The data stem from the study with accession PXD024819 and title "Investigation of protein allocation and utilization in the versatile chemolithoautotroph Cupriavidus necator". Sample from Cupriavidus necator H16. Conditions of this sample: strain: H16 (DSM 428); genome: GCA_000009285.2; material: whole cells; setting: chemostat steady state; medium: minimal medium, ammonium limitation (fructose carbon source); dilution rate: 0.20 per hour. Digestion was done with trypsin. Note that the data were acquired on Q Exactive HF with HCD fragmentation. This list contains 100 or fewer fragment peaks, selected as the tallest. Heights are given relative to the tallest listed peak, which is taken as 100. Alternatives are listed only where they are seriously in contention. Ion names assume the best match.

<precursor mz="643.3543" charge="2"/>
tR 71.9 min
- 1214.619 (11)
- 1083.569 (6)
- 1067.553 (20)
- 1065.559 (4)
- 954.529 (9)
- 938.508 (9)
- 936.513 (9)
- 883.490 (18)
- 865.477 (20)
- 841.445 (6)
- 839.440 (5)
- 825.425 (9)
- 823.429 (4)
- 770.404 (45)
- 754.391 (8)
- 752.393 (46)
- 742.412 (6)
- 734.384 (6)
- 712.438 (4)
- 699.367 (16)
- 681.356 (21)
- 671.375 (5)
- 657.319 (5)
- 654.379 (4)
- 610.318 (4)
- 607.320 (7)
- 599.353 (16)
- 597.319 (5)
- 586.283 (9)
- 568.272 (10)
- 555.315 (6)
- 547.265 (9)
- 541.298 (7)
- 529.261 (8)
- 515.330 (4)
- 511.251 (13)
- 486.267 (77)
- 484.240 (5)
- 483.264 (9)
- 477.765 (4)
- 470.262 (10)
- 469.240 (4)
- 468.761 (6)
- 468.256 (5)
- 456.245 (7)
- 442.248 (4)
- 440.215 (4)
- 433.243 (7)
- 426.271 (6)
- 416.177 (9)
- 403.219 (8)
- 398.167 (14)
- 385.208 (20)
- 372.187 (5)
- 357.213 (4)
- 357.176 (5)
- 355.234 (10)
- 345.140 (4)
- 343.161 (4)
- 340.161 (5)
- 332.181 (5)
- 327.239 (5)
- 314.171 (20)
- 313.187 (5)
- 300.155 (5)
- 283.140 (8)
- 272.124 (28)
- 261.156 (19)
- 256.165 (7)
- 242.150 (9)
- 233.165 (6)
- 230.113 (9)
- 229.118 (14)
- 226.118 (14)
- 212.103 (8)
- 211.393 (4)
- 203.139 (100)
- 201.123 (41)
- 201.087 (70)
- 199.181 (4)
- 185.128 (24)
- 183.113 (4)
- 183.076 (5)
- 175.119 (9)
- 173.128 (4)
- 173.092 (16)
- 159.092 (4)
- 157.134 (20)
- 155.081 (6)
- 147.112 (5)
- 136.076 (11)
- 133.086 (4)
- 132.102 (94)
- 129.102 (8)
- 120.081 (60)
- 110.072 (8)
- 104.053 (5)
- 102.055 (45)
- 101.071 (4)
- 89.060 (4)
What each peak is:
132.102	y1 +L
203.139	y2 +A
332.181	y3 +E
403.219	y4 +A
230.113	b3 +AGT
416.177	b5 +AD
529.261	b6 +L
586.283	b7 +G
699.367	b8 +L
770.404	b9 +A
883.490	b10 +I
954.529	b11 +A
1083.569	b12 +E
185.128	y2-H2O
314.171	y3-H2O
385.208	y4-H2O
212.103	b3-H2O
283.140	b4-H2O
398.167	b5-H2O
511.251	b6-H2O
568.272	b7-H2O
681.356	b8-H2O
752.393	b9-H2O
865.477	b10-H2O
936.513	b11-H2O
1065.559	b12-H2O
101.071	a2
671.375	a8
742.412	a9
242.150	internal-GLA
256.165	internal-AIA
272.124	internal-AEA
300.155	internal-ADL
345.140	internal-GTAD
355.234	internal-LGLA
357.176	internal-ADLG
102.055	imm. E
Proposed peptides: {"AGTADLGLAIAEAL": "99%"}
Modified residues: none | Chemical formula: C56H96N14O20 | Share of listed intensity explained: 51% | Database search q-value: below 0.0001 | From protein: D-malate dehydrogenase (decarboxylating) (leuB1, Q0KEE4) | Organism: Cupriavidus necator | Measured neutral mass: 1284.694 Da